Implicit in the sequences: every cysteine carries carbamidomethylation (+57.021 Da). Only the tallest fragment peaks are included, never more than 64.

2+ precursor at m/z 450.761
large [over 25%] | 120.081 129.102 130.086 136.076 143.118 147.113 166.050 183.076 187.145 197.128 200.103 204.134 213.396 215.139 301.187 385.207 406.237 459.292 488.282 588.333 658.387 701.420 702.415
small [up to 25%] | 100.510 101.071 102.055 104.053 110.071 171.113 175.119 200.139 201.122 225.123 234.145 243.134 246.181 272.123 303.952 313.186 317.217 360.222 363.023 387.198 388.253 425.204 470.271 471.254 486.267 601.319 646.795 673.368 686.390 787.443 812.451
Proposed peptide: AQLEAALGK (prob. 99%)
Mods: none
Explained intensity: 44%
Bonds covered: 7 of 8
Order taken from the database: A1-Q2
Interpreted peaks: immonium Q = 101.071; immonium E = 102.055; y1-H2O = 129.102; y1-NH3 = 130.086; y1 = 147.113; b2-NH3 = 183.076; b2 = 200.103; y2 = 204.134; internal-EAA = 272.123; b3 = 313.186; y3 = 317.217; internal-LEAA = 385.207; y4 = 388.253; y8-H2O(2+) = 406.237; b4-NH3 = 425.204; y5 = 459.292; y6 = 588.333; y7 = 701.420; y8-NH3 = 812.451

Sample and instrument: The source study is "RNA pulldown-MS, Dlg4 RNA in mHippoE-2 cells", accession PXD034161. Sampled organism(s): Mus musculus. Conditions of this sample: strain: mHippoE-2; material: hippocampal cell line lysate; extract: RNA pulldown, streptavidin-agarose, biotin elution. Proteolysis was carried out with trypsin. Spectra were acquired on Q Exactive HF.